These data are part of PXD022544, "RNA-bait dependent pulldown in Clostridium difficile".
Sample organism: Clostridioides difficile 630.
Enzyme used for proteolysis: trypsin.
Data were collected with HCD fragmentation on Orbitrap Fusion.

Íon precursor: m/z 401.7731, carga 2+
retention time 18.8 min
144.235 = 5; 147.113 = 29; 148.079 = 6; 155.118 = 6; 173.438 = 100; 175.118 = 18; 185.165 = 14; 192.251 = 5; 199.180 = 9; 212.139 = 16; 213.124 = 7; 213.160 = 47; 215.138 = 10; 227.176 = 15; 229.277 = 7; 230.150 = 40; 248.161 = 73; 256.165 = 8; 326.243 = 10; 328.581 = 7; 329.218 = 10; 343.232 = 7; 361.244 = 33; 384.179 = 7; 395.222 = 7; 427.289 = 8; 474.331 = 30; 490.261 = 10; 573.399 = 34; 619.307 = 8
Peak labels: y1 +K at 147.113, y2 +T at 248.161, y3 +L at 361.244, y4 +L at 474.331, y5 +V at 573.399, b2 +TK at 230.150, b3 +V at 329.218, y3-H2O at 343.232, b2-H2O at 212.139, b2-NH3 at 213.124, int. VL-CO at 185.165, int. LL-CO at 199.180, int. VL at 213.160, int. LT at 215.138, int. LL at 227.176, int. VLL at 326.243, int. VLLT at 427.289
Best candidate: TKVLLTK (near certain, 99%)
Modifications: none
Share of listed intensity explained: 67%
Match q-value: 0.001
Observed mass: 801.532 Da